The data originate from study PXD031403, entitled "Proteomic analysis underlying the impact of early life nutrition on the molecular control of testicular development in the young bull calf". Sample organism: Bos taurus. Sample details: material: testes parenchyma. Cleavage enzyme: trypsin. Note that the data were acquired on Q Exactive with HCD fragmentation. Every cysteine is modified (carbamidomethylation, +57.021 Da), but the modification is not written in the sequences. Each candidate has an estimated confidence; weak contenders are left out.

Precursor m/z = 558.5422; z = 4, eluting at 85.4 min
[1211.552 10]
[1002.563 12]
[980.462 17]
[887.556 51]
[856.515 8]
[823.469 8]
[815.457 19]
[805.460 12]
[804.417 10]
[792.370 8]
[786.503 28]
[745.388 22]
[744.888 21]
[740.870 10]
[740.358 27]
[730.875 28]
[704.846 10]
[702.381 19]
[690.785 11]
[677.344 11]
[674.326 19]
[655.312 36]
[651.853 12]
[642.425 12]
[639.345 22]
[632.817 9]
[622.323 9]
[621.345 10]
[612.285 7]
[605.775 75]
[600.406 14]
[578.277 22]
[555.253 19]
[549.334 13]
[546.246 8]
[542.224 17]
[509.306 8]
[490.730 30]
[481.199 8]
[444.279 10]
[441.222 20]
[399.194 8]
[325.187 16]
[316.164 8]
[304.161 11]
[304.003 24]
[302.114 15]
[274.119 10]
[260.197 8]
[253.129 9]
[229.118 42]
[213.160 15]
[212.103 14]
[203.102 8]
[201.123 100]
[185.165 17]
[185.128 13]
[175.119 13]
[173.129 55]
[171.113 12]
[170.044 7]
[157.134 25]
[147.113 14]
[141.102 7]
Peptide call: SLNPNLLAVVTESTDVHHER
Match confidence: firm
Mods: none | Molecular formula: C95H155N29O33 | Theoretical neutral mass: 2230.1342 Da | Mass error: +2.5 ppm | Share of listed intensity explained: 52% | Backbone bonds with an ion: 14 of 19 | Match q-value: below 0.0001 | From protein: ER membrane protein complex subunit 1 (EMC1, A0A3Q1M901) | Position in protein: 778-797 | Protein's organism: Bos taurus | Precursor neutral mass: 2230.140 Da | Stretches of unproven order: S1-L2, N3-L6, S13-T14
Ions assigned:
[1211.552 10] (?)
[1002.563 12] (?)
[980.462 17] (y8)
[887.556 51] (?)
[856.515 8] (?)
[823.469 8] (b8)
[815.457 19] (?)
[805.460 12] (b8-H2O)
[804.417 10] (?)
[792.370 8] (y6)
[786.503 28] (?)
[745.388 22] (?)
[744.888 21] (?)
[740.870 10] (?)
[740.358 27] (y13^2+)
[730.875 28] (?)
[704.846 10] (y12^2+)
[702.381 19] (?)
[690.785 11] (?)
[677.344 11] (y5)
[674.326 19] (?)
[655.312 36] (y11^2+)
[651.853 12] (?)
[642.425 12] (?)
[639.345 22] (b6)
[632.817 9] (?)
[622.323 9] (b6-NH3)
[621.345 10] (b6-H2O)
[612.285 7] (?)
[605.775 75] (y10^2+)
[600.406 14] (?)
[578.277 22] (y4)
[555.253 19] (y9^2+)
[549.334 13] (?)
[546.246 8] (y9-H2O^2+)
[542.224 17] (?)
[509.306 8] (int(PNLLA))
[490.730 30] (y8^2+)
[481.199 8] (?)
[444.279 10] (?)
[441.222 20] (y3)
[399.194 8] (?)
[325.187 16] (int(LNP))
[316.164 8] (?)
[304.161 11] (y2)
[304.003 24] (?)
[302.114 15] (?)
[274.119 10] (?)
[260.197 8] (?)
[253.129 9] (?)
[229.118 42] (?)
[213.160 15] (?)
[212.103 14] (int(NP))
[203.102 8] (?)
[201.123 100] (b2)
[185.165 17] (?)
[185.128 13] (int(LA))
[175.119 13] (y1)
[173.129 55] (a2)
[171.113 12] (int(AV))
[170.044 7] (?)
[157.134 25] (int(LA-CO))
[147.113 14] (?)
[141.102 7] (?)